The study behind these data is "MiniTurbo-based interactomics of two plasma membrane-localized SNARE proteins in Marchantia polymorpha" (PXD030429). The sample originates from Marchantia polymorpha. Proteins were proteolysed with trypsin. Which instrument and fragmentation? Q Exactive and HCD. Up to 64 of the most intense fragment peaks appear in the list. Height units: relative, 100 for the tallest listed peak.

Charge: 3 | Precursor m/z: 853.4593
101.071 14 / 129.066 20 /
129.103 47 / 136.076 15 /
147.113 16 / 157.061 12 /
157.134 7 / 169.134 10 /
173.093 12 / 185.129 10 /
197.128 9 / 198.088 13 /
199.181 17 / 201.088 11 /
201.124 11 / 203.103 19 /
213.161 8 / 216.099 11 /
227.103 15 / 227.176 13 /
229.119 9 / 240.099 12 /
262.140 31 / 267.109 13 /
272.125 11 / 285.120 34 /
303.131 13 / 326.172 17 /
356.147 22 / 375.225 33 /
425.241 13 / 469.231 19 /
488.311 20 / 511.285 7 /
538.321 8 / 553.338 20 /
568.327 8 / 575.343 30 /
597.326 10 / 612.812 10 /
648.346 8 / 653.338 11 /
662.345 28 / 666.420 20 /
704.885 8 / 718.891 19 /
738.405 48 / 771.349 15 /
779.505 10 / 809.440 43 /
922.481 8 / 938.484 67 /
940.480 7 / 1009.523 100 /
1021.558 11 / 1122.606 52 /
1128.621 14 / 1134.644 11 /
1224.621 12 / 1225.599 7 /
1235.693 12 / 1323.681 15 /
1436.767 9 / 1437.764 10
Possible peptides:
- GASSPEEIKPVEVLIAEAYSIIDK - 99%
Modified residues: none
Calculated monoisotopic mass: 2557.3527 Da
Bond coverage: 16 of 23
From protein: Small ribosomal subunit protein bS20c (AXG93_1881s1280, A0A176W485)
Taxon: Marchantia polymorpha
Neutral mass: 2557.356 Da
Residues the ladder does not order: G1-A2, P5-I8, K9-E12
Peak labels:
1009.523,y9+
938.484,y8+
1122.606,y10+
738.405,y6+
129.103,y1-H2O+
809.440,y7+
285.120,b4-H2O+
375.225,y3+
262.140,y2+
575.343,y5+
662.345,b13++
356.147,int(PEE)
129.066,b2+
488.311,y4+
469.231,int(PEEI)
718.891,b14++
199.181,int(LI-CO)
326.172,int(PVE)
147.113,y1+
227.103,int(PE)
771.349,b8+
136.076,imm. Y
1323.681,b13+
101.071,a2+
1128.621,y20++
425.241,int(PVEV)
198.088,b3-H2O+
227.176,int(LI)
303.131,b4+
1235.693,y11+
173.093,int(AE-CO)
1224.621,b12+
201.088,int(AE)
272.125,int(SSP)
201.124,int(SI)
216.099,b3+
653.338,b13-H2O++
1437.764,b14+ M+1
612.812,b12++
185.129,int(IA)
169.134,int(PV-CO)
597.326,int(PEEIK)
1436.767,b14+
197.128,int(PV)
229.119,int(VE)
538.321,int(PVEVL)
213.161,int(VL)
157.134,int(IA-CO)